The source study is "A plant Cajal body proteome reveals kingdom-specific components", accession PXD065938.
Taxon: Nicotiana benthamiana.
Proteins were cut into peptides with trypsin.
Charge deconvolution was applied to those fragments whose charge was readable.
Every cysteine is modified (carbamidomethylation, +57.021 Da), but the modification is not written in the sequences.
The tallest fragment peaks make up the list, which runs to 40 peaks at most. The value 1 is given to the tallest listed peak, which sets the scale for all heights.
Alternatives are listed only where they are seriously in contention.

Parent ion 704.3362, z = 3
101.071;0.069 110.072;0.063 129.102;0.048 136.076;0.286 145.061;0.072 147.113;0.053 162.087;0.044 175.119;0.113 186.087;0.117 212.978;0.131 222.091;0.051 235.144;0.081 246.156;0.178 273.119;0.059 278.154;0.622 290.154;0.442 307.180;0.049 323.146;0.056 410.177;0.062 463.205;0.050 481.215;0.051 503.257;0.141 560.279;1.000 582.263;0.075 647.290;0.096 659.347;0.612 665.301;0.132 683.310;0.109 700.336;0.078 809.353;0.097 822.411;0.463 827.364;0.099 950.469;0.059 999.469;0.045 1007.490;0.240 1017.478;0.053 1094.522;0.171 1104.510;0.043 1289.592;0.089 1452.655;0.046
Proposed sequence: (+26.02)-MDSIRGGTPYGAGVFAGDGTR (unlikely)
Neutral mass: 2109.987 Da
Peak annotations: 822.411 -> y(8), 136.076 -> immonium Y, 1007.490 -> y(11), 186.087 -> int(GAG), 175.119 -> y(1), 827.364 -> b(8)-NH3, 1289.592 -> b(13), 950.469 -> y(10), 1104.510 -> b(10)